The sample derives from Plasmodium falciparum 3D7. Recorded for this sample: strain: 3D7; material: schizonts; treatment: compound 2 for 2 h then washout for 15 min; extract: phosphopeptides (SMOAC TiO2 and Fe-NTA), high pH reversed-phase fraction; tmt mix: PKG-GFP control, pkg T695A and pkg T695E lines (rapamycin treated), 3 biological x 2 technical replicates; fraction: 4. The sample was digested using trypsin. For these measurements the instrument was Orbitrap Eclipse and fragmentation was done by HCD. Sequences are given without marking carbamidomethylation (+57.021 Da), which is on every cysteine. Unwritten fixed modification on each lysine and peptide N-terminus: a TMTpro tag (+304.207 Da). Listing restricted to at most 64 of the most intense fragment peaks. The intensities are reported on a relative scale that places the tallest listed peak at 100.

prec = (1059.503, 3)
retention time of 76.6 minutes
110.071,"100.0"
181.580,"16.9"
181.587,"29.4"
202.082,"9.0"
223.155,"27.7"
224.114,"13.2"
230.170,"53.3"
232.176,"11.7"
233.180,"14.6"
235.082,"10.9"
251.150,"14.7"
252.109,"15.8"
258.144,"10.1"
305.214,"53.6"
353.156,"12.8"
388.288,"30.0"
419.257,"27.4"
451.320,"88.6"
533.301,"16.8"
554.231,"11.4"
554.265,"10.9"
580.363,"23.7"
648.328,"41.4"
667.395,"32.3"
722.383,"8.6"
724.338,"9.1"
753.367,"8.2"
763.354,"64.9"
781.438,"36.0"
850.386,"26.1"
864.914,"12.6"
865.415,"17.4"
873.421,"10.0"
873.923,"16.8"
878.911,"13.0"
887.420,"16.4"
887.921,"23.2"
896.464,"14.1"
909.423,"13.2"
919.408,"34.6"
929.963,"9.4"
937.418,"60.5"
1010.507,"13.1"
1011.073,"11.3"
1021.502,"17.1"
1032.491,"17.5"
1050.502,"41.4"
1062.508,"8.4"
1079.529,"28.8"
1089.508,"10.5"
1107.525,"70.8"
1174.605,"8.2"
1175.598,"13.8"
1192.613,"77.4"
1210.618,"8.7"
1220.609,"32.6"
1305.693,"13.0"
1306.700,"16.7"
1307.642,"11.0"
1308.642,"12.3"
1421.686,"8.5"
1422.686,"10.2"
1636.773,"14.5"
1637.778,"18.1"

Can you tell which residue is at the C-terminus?
K, that is, lysine.

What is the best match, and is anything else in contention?
NNDDSSIGLSNTNHILS[Phospho]NDNSEK [confident, 99%]

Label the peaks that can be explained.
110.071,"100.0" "H immonium"
181.580,"16.9" "none"
181.587,"29.4" "none"
202.082,"9.0" "int SN"
223.155,"27.7" "int HI-CO"
224.114,"13.2" "int NH-CO"
230.170,"53.3" "none"
232.176,"11.7" "none"
233.180,"14.6" "none"
235.082,"10.9" "none"
251.150,"14.7" "int HI"
252.109,"15.8" "int NH"
258.144,"10.1" "int SIG"
305.214,"53.6" "cleaved tag"
353.156,"12.8" "int TNH"
388.288,"30.0" "none"
419.257,"27.4" "b1"
451.320,"88.6" "y1"
533.301,"16.8" "b2"
554.231,"11.4" "none"
554.265,"10.9" "none"
580.363,"23.7" "y2"
648.328,"41.4" "b3"
667.395,"32.3" "y3"
722.383,"8.6" "none"
724.338,"9.1" "none"
753.367,"8.2" "none"
763.354,"64.9" "b4"
781.438,"36.0" "y4"
850.386,"26.1" "b5"
864.914,"12.6" "none"
865.415,"17.4" "none"
873.421,"10.0" "none"
873.923,"16.8" "none"
878.911,"13.0" "b14-NH3²⁺"
887.420,"16.4" "b14²⁺"
887.921,"23.2" "b14²⁺ 13C"
896.464,"14.1" "y5"
909.423,"13.2" "a6"
919.408,"34.6" "b6-H2O"
929.963,"9.4" "y14-H3PO4²⁺"
937.418,"60.5" "b6"
1010.507,"13.1" "y6"
1011.073,"11.3" "none"
1021.502,"17.1" "none"
1032.491,"17.5" "b7-H2O"
1050.502,"41.4" "b7"
1062.508,"8.4" "none"
1079.529,"28.8" "y7-H3PO4"
1089.508,"10.5" "b8-H2O"
1107.525,"70.8" "b8"
1174.605,"8.2" "none"
1175.598,"13.8" "none"
1192.613,"77.4" "y8-H3PO4"
1210.618,"8.7" "none"
1220.609,"32.6" "b9"
1305.693,"13.0" "y9-H3PO4"
1306.700,"16.7" "y9-H3PO4 13C"
1307.642,"11.0" "b10"
1308.642,"12.3" "b10 13C"
1421.686,"8.5" "b11"
1422.686,"10.2" "b11 13C"
1636.773,"14.5" "b13"
1637.778,"18.1" "b13 13C"